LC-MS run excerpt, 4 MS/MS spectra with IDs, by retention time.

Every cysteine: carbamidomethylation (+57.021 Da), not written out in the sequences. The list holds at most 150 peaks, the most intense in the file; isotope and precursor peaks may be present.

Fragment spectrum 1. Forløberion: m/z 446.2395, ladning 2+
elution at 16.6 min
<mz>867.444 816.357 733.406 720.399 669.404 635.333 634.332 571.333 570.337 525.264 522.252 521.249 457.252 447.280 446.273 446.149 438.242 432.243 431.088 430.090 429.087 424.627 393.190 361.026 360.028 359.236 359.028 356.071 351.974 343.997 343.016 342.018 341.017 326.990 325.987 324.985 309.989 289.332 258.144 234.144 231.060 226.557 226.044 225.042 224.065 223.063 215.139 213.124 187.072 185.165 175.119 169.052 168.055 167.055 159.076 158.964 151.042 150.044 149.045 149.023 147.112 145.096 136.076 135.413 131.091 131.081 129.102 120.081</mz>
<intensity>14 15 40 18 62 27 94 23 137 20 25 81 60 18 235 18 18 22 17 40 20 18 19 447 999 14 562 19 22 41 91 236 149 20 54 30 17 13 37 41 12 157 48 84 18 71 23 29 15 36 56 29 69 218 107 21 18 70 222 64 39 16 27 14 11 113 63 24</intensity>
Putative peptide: SAVLQM(+15.99)AR, 90%
Molecular formula: C36H66N12O12S
Order taken from the database: S1-A2, M6-A7
Annotation:
  131.081 a2
  159.076 b2
  175.119 y1
  258.144 b3
  393.190 y3
  457.252 y4-CH4SO
  521.249 y4
  522.252 y4 M+1
  570.337 y5-CH4SO
  634.332 y5
  635.333 y5 M+1
  669.404 y6-CH4SO
  733.406 y6

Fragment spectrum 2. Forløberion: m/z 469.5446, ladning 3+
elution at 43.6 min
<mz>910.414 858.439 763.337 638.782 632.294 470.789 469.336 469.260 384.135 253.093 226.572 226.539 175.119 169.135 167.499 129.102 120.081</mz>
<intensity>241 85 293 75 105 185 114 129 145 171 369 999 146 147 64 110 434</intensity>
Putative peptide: LMDHFMEDNVR, 90%
Molecular formula: C59H91N17O19S2
Order taken from the database: L1-H4, E7-V10
Annotation:
  120.081 F immonium
  175.119 y1
  384.135 int. MDH
  632.294 y5
  763.337 y6
  910.414 y7

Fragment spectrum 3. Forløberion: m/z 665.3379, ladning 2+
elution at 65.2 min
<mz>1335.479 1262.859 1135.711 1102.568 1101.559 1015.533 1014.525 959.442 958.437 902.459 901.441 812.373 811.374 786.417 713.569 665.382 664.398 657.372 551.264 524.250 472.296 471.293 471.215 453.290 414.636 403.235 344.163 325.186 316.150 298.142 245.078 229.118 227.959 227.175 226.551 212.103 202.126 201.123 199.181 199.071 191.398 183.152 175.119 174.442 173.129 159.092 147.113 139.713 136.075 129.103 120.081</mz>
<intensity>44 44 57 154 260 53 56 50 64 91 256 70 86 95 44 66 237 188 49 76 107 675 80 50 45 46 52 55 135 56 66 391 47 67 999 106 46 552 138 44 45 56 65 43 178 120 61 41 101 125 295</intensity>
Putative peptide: VESLDEWPNLK, 99%
Molecular formula: C60H92N14O20
Order taken from the database: V1-E2, P8-L10
Annotation:
  129.103 y1-H2O
  147.113 y1
  159.092 W immonium
  201.123 a2
  202.126 a2 M+1
  212.103 int. PN
  229.118 b2
  245.078 int. DE
  298.142 b3-H2O
  316.150 b3
  325.186 int. PNL
  471.293 y4
  472.296 y4 M+1
  657.372 y5
  786.417 y6
  901.441 y7
  1014.525 y8
  1015.533 y8 M+1
  1101.559 y9
  1102.568 y9 M+1

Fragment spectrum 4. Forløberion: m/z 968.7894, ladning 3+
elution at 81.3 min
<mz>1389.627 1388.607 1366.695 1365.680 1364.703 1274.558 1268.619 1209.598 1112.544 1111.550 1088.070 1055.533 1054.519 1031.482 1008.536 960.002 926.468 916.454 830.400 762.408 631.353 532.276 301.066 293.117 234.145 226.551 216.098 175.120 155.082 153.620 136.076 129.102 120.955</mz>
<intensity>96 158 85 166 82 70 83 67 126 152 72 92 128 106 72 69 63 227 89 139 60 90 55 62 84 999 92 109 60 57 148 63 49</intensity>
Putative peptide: TNPEKGAEFAMQLVNNEDGPMVDIER, 90%
Molecular formula: C122H194N34O44S2
Order taken from the database: T1-N2, P3-V14, N16-E17, G19-M21, D23-E25
Annotation:
  175.120 y1
  216.098 b2
  532.276 y4
  631.353 y5
  916.454 y8
  1031.482 y9
  1274.558 y11
  1388.607 y12

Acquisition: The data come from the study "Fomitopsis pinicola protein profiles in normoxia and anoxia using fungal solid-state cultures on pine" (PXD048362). Derived from Fomitopsis pinicola. Shotgun proteomics compared the brown-rot fungus Fomitopsis pinicola grown in solid-state culture on pine wood under normoxia (air) and anoxia (nitrogen). The aim was to characterise the molecular changes, including wood-degrading enzymes, induced by each atmosphere. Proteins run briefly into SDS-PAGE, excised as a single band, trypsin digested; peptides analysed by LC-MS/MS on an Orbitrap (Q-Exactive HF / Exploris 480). Proteolysis was carried out with trypsin. Measurements were performed with Orbitrap Exploris 480 as the instrument.